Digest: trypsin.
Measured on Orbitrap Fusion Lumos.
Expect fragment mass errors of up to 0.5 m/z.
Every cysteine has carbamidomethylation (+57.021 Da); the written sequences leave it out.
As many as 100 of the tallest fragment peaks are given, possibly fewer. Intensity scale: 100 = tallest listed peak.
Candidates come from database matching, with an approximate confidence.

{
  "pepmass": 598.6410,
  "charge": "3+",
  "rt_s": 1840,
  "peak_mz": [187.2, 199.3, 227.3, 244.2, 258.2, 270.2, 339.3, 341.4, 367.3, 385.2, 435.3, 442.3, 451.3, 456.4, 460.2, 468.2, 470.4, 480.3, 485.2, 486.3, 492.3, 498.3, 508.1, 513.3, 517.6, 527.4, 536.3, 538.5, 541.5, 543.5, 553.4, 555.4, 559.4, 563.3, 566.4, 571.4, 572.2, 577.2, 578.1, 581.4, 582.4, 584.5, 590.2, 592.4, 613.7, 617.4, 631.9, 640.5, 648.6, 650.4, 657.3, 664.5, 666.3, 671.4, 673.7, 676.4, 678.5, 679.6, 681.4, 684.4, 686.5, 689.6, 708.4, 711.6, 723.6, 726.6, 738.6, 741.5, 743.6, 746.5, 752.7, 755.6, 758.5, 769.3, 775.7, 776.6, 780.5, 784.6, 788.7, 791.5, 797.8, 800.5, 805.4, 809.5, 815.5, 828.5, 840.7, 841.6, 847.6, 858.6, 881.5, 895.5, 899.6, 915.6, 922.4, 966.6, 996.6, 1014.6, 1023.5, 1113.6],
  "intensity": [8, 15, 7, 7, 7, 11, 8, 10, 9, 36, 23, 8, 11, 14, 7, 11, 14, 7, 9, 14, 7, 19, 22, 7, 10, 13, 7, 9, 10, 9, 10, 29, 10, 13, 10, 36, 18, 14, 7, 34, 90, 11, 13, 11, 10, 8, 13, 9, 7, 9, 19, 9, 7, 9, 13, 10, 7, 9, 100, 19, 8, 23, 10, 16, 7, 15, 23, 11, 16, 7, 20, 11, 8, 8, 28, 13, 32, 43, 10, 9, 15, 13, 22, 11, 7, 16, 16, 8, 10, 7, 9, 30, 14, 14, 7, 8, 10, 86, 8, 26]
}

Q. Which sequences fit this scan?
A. VDKIVESGADVVFCQK [very high]

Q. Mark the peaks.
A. {"435.3": "y3 +CQK", "582.4": "y4 +F", "681.4": "y5 +V", "341.4": "y5++", "780.5": "y6 +V", "895.5": "y7 +D", "966.6": "y8 +A", "1023.5": "y9 +G", "726.6": "y13++", "456.4": "b4", "555.4": "b5 +V", "684.4": "b6 +E", "828.5": "b8 +SG", "899.6": "b9 +A", "1014.6": "b10 +D", "508.1": "b10++", "1113.6": "b11 +V", "258.2": "y2-NH3", "881.5": "b9-H2O", "996.6": "b10-H2O", "815.5": "b15-H2O++", "187.2": "a2", "527.4": "a5 or y14+++"}

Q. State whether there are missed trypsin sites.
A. Yes, 1; the enzyme did not cut after K3.